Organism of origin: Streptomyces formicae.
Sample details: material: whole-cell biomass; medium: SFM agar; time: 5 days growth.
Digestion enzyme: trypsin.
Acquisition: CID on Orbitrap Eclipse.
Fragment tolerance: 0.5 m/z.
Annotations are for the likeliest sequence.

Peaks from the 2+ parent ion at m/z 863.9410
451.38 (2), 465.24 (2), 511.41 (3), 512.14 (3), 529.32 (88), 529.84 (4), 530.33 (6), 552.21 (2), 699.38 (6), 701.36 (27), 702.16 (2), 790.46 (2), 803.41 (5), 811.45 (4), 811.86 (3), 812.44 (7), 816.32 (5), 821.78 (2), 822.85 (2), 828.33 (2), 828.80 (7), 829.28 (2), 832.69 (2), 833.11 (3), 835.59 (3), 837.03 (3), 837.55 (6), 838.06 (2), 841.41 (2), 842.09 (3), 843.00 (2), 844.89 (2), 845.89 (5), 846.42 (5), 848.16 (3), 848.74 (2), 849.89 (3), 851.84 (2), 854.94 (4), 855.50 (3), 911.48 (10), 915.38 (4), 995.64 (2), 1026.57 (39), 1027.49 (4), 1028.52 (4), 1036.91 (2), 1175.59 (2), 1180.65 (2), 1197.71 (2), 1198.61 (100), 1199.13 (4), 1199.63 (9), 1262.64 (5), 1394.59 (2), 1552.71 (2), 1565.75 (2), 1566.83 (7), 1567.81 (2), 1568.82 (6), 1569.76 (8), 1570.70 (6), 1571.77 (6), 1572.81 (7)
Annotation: {"529.32": "y5", "701.36": "y7", "816.32": "y8", "915.38": "y9", "1028.52": "y10", "1175.59": "y11", "1262.64": "y12", "465.24": "b1", "699.38": "b3", "812.44": "b4", "911.48": "b5", "1026.57": "b6", "1198.61": "b8", "1394.59": "b10", "1552.71": "b12", "1180.65": "b8-H2O", "854.94": "precursor-H2O 2+", "702.16": "y7 iso1", "1027.49": "b6 iso1"}
Assignment: (tmtpro)-C(cam)SFLVDGDPVGTR
Est. probability: 99%
Other contenders: none found
Monoisotopic mass: 1725.8681 Da
Explained intensity: 66%
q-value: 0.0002
Order not fixed by the main ion series: G7-D8, P9-V10, G11-T12